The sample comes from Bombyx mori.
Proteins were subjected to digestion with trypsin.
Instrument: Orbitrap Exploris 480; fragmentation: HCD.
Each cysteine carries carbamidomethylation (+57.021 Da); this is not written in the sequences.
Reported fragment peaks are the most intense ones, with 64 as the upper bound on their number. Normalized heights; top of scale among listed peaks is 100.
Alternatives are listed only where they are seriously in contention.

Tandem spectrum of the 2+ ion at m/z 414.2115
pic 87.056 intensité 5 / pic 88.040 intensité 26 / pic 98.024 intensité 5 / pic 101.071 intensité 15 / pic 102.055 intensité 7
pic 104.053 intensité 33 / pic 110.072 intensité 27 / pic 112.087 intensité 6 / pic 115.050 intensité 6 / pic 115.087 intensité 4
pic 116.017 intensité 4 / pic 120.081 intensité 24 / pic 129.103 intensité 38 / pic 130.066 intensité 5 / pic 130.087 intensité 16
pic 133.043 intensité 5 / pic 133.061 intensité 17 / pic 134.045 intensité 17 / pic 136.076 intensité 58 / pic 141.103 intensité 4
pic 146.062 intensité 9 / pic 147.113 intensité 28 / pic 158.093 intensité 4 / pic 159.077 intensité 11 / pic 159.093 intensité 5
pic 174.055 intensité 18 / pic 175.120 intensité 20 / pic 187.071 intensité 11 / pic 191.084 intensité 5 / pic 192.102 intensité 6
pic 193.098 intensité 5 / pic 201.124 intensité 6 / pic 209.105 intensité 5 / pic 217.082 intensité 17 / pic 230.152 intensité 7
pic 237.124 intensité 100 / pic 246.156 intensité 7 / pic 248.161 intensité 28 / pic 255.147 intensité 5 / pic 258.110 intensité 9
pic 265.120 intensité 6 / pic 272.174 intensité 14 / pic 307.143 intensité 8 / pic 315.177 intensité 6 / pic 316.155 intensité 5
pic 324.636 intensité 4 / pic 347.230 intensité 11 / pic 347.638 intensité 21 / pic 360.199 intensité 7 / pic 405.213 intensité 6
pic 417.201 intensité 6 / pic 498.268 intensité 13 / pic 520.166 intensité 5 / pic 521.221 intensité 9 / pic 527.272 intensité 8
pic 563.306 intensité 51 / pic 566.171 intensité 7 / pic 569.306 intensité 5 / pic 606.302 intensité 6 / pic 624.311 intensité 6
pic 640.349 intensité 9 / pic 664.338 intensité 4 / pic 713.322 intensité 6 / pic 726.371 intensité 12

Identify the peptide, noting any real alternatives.
TYSEVTK (confidence 0.98)

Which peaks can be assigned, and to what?
102.055 is imm E, 129.103 is y1-H2O, 130.087 is y1-NH3, 136.076 is imm Y, 147.113 is y1, 230.152 is y2-H2O, 237.124 is a2, 248.161 is y2, 265.120 is b2, 347.230 is y3, 417.201 is int SEVT, 563.306 is y5, 726.371 is y6

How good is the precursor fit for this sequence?
The deviation from the calculated m/z of 414.2109 is +1.4 ppm.

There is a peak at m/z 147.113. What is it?
mz=147.113; ion=y1; description=the last residue (K), charge 1+

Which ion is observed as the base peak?
m/z 237.124 is a2: the first 2 residues (TY), charge 1+, minus CO.

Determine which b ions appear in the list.
b2.